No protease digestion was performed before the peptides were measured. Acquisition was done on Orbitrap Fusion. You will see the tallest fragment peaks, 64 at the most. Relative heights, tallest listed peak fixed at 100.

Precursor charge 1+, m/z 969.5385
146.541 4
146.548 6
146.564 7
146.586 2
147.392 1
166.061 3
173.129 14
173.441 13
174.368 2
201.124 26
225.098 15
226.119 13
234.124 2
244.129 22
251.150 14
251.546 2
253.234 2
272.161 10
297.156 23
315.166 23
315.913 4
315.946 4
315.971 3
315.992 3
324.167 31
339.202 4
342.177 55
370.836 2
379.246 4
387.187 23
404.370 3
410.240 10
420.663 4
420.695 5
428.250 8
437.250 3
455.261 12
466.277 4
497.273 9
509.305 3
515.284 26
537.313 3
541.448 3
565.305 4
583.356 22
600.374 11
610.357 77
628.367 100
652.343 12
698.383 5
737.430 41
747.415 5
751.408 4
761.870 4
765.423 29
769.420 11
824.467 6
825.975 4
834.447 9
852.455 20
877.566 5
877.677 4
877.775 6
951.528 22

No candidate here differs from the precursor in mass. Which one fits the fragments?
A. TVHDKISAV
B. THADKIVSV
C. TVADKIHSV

Candidate C: TVADKIHSV. Matched ions (b and y): 3 for A, 2 for B and 12 for C.

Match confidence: secure, 99%
Peak identities:
a2: 173.129
b2: 201.124
int. HS: 225.098
int. DK: 244.129
int. IH: 251.150
b3: 272.161
int. ADK: 315.166
y3-H2O: 324.167
y3: 342.177
int. KIH: 379.246
b4: 387.187
int. ADKI: 428.250
y4-H2O: 437.250
y4: 455.261
int. KIHS: 466.277
b5-H2O: 497.273
b5: 515.284
y5: 583.356
a6: 600.374
b6-H2O: 610.357
b6: 628.367
y6: 698.383
a7: 737.430
b7-H2O: 747.415
y7-H2O: 751.408
b7: 765.423
y7: 769.420
a8: 824.467
b8-H2O: 834.447
b8: 852.455
parent-H2O: 951.528